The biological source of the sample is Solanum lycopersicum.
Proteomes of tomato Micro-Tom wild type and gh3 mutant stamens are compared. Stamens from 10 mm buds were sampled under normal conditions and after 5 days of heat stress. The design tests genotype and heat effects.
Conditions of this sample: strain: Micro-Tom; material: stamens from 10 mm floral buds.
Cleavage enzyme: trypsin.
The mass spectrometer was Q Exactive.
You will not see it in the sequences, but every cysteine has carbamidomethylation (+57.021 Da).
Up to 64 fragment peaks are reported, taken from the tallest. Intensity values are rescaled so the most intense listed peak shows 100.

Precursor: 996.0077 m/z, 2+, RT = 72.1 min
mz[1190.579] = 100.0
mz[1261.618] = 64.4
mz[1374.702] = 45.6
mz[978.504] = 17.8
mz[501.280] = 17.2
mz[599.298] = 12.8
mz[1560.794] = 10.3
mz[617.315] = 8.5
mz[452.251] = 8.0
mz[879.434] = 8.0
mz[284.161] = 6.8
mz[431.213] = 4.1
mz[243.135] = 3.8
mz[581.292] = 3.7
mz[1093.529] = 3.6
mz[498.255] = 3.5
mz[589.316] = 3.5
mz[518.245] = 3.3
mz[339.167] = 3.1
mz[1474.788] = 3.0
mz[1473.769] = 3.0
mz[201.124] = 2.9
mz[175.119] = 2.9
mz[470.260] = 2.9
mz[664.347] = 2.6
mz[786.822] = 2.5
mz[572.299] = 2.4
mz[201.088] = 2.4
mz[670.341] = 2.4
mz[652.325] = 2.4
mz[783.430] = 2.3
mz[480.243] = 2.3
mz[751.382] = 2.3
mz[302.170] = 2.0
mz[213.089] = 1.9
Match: TSLESVIAPDVQSYPGATR
Assignment confidence: 99%
Next best: nothing close
Modified residues: none; Precursor error: +0.1 ppm; Matched intensity: 89%; Cleavages seen: 13 of 18; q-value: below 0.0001; Protein: acetylglutamate kinase (NAGK, K4D4H5); Organism: Solanum lycopersicum; Neutral mass: 1990.001 Da; Order not fixed by the main ion series: T1-L3, P15-T18
Annotated peaks: y1 = 175.119 | internal SL = 201.124 | internal PD = 213.089 | internal LE = 243.135 | b3-H2O = 284.161 | b3 = 302.170 | b4 = 431.213 | y5 = 501.280 | b5 = 518.245 | a6 = 589.316 | b6-H2O = 599.298 | b6 = 617.315 | y6 = 664.347 | y7 = 751.382 | b8-H2O = 783.430 | y8 = 879.434 | y9 = 978.504 | y10 = 1093.529 | y11 = 1190.579 | y12 = 1261.618 | y13 = 1374.702 | y14 = 1473.769 | y15 = 1560.794